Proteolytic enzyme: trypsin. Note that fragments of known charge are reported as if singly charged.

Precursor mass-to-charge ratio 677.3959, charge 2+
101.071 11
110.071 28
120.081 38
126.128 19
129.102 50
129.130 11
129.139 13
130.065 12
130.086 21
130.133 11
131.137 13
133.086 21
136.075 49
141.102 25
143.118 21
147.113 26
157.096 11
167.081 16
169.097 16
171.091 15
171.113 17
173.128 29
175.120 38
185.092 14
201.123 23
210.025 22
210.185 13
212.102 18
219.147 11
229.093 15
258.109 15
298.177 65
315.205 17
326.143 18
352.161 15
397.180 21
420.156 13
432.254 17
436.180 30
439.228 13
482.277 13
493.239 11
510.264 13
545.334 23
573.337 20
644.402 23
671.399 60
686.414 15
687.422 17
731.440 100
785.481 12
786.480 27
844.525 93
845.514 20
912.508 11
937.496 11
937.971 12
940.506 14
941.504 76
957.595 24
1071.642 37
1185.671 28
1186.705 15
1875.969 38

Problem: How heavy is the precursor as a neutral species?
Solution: Mass (neutral) 1352.777 Da, computed as (m/z − 1.00728) × 2.

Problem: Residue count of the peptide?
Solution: Residues: 13.

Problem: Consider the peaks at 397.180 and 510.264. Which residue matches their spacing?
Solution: The match is leucine or isoleucine (L/I): gap 113.084, residue mass 113.084.

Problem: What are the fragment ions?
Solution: a(2) = 141.102 | b(2) = 169.097 | y(1) = 175.120 | int PNN = 326.143 | b(4) = 397.180 | y(4) = 432.254 | int PNNL = 439.228 | b(5)-NH3 = 493.239 | b(5) = 510.264 | y(5) = 545.334 | y(6) = 644.402 | y(7) = 731.440 | y(8) = 844.525 | y(9) = 957.595 | y(10) = 1071.642 | y(11) = 1185.671

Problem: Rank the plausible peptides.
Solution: APNNLLSVLSVAR, 99%